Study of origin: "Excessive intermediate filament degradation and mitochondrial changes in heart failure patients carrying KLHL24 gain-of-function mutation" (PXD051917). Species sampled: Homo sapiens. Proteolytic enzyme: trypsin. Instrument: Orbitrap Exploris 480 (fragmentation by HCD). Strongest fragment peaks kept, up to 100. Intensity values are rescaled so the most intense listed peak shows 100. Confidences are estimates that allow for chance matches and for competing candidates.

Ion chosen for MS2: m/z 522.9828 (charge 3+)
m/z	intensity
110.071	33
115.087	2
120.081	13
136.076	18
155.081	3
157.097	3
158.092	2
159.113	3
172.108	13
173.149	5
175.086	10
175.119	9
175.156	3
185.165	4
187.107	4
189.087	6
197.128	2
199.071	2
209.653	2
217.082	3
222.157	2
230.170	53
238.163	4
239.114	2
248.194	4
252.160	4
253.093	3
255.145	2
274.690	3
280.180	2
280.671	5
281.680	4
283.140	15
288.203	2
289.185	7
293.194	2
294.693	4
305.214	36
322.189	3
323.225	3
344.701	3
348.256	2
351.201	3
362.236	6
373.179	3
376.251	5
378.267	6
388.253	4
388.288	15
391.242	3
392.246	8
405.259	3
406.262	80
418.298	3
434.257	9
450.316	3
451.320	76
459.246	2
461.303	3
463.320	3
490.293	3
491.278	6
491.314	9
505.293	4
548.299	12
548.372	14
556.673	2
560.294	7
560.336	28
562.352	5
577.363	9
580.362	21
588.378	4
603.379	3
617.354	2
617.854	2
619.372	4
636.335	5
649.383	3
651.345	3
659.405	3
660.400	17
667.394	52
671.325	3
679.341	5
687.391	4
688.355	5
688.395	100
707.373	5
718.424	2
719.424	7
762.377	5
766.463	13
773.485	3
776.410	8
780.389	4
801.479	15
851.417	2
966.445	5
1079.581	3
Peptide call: [TMTpro]-TPGQIVSEK[TMTpro]
ID confidence: 0.99
PTMs: a TMTpro tag on the N-terminus and a TMTpro tag on K9
Chemical formula: C57[13C]14H121N13[15N]4O21
Calculated monoisotopic mass: 1565.9274 Da
Mass error: -0.5 ppm
Explained intensity: 52%
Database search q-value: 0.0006
Taxon: Homo sapiens
What each peak is: internal PG (155.081), internal VS-CO (159.113), internal VS (187.107), internal SE-CO (189.087), internal SE-H2O (199.071), internal SE (217.082), y2-H2O^2 (281.680), internal PGQ (283.140), cleaved tag (305.214), a1 (378.267), b1 (406.262), y1 (451.320), b3 (560.336), y2-H2O (562.352), y2 (580.362), y3-H2O (649.383), a4 (660.400), y3 (667.394), b4 (688.395), y4 (766.463), a5 (773.485), b5 (801.479)
Probable second peptide in the scan: [TMTpro]-SVIDYQTHFR/3 at m/z 523.95, with y1 (175.119), y2 (322.189), y3 (459.246), b2 (491.314), y4 (560.294), y5 (688.355), b4 (719.424), y6 (851.417), y7 (966.445)